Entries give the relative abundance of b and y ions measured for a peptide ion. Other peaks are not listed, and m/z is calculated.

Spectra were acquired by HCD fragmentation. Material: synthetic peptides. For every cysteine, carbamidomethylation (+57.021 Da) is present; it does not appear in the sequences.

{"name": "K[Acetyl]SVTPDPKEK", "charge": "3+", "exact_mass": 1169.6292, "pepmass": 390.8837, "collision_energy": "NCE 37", "mz": [147.113,251.155,258.145,276.155,357.213,404.250,407.719,458.261,501.303,616.330,713.383,814.430], "intensity": [18,77,91,47,39,51,2,27,100,9,15,6], "annotation": ["y_1","y_4^2","b_2","y_2","b_3","y_3","y_7^2","b_4","y_4","y_5","y_6","y_7"]}

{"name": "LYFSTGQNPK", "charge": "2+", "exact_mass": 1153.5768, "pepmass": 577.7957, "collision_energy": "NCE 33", "mz": [147.113,244.166,277.155,358.208,424.223,486.267,543.289,644.336,731.368,878.437,1041.500], "intensity": [14,37,43,20,3,6,25,36,79,100,15], "annotation": ["y_1","y_2","b_2","y_3","b_3","y_4","y_5","y_6","y_7","y_8","y_9"]}

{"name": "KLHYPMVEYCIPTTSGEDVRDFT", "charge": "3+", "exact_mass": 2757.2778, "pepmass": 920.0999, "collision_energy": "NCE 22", "mz": [120.066,499.760,538.262,542.309,563.754,581.292,637.330,661.307,662.804,717.849,719.346,752.357,766.375,816.899,867.423,869.470,881.400,910.939,938.421,998.513,1025.453,1061.485,1108.996,1126.501,1161.576,1227.549,1246.583,1321.607,1324.602,1434.691], "intensity": [2,4,4,7,2,10,8,66,100,95,10,5,7,7,9,4,4,10,14,5,14,3,4,11,3,4,2,4,56,17], "annotation": ["y_1","b_8^2","y_4","b_4","y_10^2","b_9^2","y_5","b_10^2","y_12^2","b_11^2","y_13^2","y_6","b_12^2","b_13^2","b_14^2","b_7","y_7","b_15^2","y_8","b_8","y_9","b_18^2","y_19^2","y_10","b_9","y_11","b_21^2","b_10","y_12","b_11"]}

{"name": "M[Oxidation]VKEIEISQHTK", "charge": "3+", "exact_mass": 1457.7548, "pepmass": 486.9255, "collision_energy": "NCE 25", "mz": [147.113,247.111,248.160,257.143,300.659,309.170,357.201,373.691,375.206,385.219,421.722,430.233,473.749,504.249,513.278,542.785,600.310,606.308,606.833,617.333,656.367,656.832,713.394,746.375,842.437,859.459,1074.550], "intensity": [5,5,13,1,21,1,38,26,2,11,6,5,4,15,15,7,100,9,16,23,3,6,44,71,7,6,2], "annotation": ["y_1","b_2","y_2","y_4^2","y_5^2","b_5^2","y_6^2","b_6^2","b_3","y_3","y_7^2","b_7^2","b_8^2","b_4","y_4","y_9^2","y_5","b_10^2","y_10^2","b_5","y_11^2","b_11^2","y_6","b_6","y_7","b_7","b_9"]}

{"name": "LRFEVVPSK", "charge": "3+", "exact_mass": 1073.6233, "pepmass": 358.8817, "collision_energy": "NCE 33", "mz": [147.113,166.102,234.145,270.192,273.655,331.198,417.261,430.266,546.303,645.372], "intensity": [18,7,43,11,2,57,6,6,100,39], "annotation": ["y_1","y_3^2","y_2","b_2","b_4^2","y_3","b_3","y_4","b_4","b_5"]}

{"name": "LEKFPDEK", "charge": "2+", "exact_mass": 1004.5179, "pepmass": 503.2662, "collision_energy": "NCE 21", "mz": [147.113,243.134,276.155,371.229,382.203,391.182,446.724,488.235,518.297,615.350,635.304,730.377,763.398,859.420,892.441], "intensity": [8,44,100,15,51,2,24,36,29,2,46,91,75,8,13], "annotation": ["y_1","b_2","y_2","b_3","y_6^2","y_3","y_7^2","y_4","b_4","b_5","y_5","b_6","y_6","b_7","y_7"]}

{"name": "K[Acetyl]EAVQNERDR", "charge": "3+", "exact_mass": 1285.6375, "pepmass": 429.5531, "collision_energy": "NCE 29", "mz": [175.119,290.146,300.155,371.193,409.199,458.733,494.252,558.773], "intensity": [9,1,7,4,7,15,100,75], "annotation": ["y_1","y_2","b_2","b_3","y_6^2","y_7^2","y_8^2","y_9^2"]}

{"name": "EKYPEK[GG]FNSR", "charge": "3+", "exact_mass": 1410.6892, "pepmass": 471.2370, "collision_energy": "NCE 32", "mz": [175.119,258.145,262.151,376.194,383.204,421.208,447.725,496.251,523.262,577.783,641.831,765.400,894.443,991.496], "intensity": [11,6,15,55,6,18,1,45,100,10,3,16,14,7], "annotation": ["y_1","b_2","y_2","y_3","y_5^2","b_3","y_6^2","y_7^2","y_4","y_8^2","y_9^2","y_5","y_6","y_7"]}

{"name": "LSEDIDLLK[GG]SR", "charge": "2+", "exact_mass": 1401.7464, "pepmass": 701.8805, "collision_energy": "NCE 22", "mz": [175.119,201.123,262.151,330.166,445.193,479.788,504.289,537.301,558.277,601.822,617.373,645.338,730.457,786.388,845.484,899.472,958.568,1073.595,1141.610,1202.638,1289.670], "intensity": [9,14,37,6,38,2,61,5,28,41,53,46,29,25,100,17,26,30,21,16,5], "annotation": ["y_1","b_2","y_2","b_3","b_4","y_7^2","y_3","y_8^2","b_5","y_9^2","y_4","y_10^2","y_5","b_7","y_6","b_8","y_7","y_8","b_9","y_9","y_10"]}

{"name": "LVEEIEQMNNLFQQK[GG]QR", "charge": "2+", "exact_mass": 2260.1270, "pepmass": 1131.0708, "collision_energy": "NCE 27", "mz": [175.119,213.160,303.178,342.202,471.245,545.315,584.329,673.374,713.372,774.889,801.433,839.410,841.430,895.952,948.501,960.473,972.471,1024.995,1061.585,1074.529,1086.514,1175.628,1200.557,1289.671,1313.641,1420.711,1460.709,1548.770,1677.813,1790.897], "intensity": [35,27,44,15,86,53,34,65,25,7,74,11,30,9,100,9,26,16,37,28,10,44,14,100,26,63,6,45,46,7], "annotation": ["y_1","b_2","y_2","b_3","b_4","y_3","b_5","y_4","b_6","y_11^2","y_5","y_12^2","b_7","y_13^2","y_6","y_14^2","b_8","y_15^2","y_7","y_16^2","b_9","y_8","b_10","y_9","b_11","y_10","b_12","y_11","y_12","y_13"]}

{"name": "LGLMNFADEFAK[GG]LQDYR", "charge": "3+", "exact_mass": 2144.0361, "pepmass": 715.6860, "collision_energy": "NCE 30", "mz": [171.113,175.119,284.197,338.182,347.680,415.237,453.209,468.749,504.267,529.280,577.801,581.268,642.323,676.349,694.352,699.836,726.353,735.355,747.386,808.889,862.413,865.910,931.431,936.490,987.973,991.455,1007.527,1016.483,1138.524,1154.595,1209.561,1283.638,1398.665,1451.699,1469.702,1616.770], "intensity": [22,13,51,100,2,4,33,15,11,5,10,59,4,3,67,6,3,16,2,18,3,19,16,25,3,5,25,10,2,13,2,6,8,1,7,1], "annotation": ["b_2","y_1","b_3","y_2","y_5^2","b_4","y_3","y_6^2","y_7^2","b_5","y_8^2","y_4","y_9^2","b_6","y_5","y_10^2","b_12^2","y_11^2","b_7","y_12^2","b_8","y_13^2","y_14^2","y_6","y_15^2","b_9","y_7","y_16^2","b_10","y_8","b_11","y_9","y_10","b_12","y_11","y_12"]}